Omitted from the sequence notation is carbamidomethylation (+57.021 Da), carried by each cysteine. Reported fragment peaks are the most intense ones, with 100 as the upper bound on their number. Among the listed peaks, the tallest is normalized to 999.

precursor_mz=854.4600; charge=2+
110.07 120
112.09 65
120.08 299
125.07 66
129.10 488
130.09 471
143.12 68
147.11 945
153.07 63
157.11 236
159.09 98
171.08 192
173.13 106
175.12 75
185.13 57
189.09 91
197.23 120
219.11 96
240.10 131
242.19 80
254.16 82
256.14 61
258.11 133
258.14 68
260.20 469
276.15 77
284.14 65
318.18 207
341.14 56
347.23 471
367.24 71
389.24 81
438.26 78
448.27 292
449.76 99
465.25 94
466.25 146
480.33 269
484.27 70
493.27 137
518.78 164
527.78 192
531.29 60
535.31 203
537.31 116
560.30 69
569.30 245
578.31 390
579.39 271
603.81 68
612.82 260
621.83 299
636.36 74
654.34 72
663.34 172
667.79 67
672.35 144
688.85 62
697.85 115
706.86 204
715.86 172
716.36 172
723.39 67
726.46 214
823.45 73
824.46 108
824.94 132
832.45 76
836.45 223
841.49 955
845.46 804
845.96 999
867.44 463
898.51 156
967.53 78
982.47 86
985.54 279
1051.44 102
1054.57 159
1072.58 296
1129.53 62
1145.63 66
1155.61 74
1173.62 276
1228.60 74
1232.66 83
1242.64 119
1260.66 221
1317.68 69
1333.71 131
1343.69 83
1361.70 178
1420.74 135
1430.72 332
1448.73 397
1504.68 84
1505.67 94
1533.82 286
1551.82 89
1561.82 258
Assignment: RPLIVFDGSSTSTSIK
P(correct): 99%
Mods: none
Calculated mass: 1706.9203 Da
Measured neutral mass: 1706.905 Da
Order not fixed by the main ion series: none
Peak labels:
precursor-NH3++	845.96
b7	841.49
y1	147.11
precursor-H2O++	845.46
y1-H2O	129.10
y1-NH3	130.09
y3	347.23
y2	260.20
y9	867.44
b14	1448.73
b11-H2O++	578.31
b14-H2O	1430.72
Imm-F	120.08
b12-H2O++	621.83
b10	1072.58
y4	448.27
y15-H2O	1533.82
b9	985.54
b11	1173.62
b5	579.39
b4	480.33
b15	1561.82
b12	1260.66
b6	726.46
y5	535.31
b10-H2O++	527.78
int. ST-H2O	171.08
b13	1361.70
b14-H2O++ iso1	716.36
b14-H2O++	715.86
b10-H2O	1054.57
b8	898.51
b13-H2O++	672.35
b9++	493.27
a14	1420.74
a13	1333.71
b12-H2O	1242.64
b7-NH3	824.46
b8++	449.76
int. ST	189.09
y15	1551.82
y10	982.47
a12	1232.66
b13-H2O	1343.69
b2	254.16
y2-H2O	242.19
b9-H2O	967.53
y12	1228.60
b11-H2O	1155.61
b3	367.24
b9-H2O++	484.27
y7	723.39
a11	1145.63
Imm-R-NH3	112.09
y11	1129.53

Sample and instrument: Species of origin: Homo sapiens. Sample conditions: strain: HEK293; material: cells; extract: total proteome; method: SILAC labelling; fraction: 13. Proteolysis: trypsin. These are HCD spectra.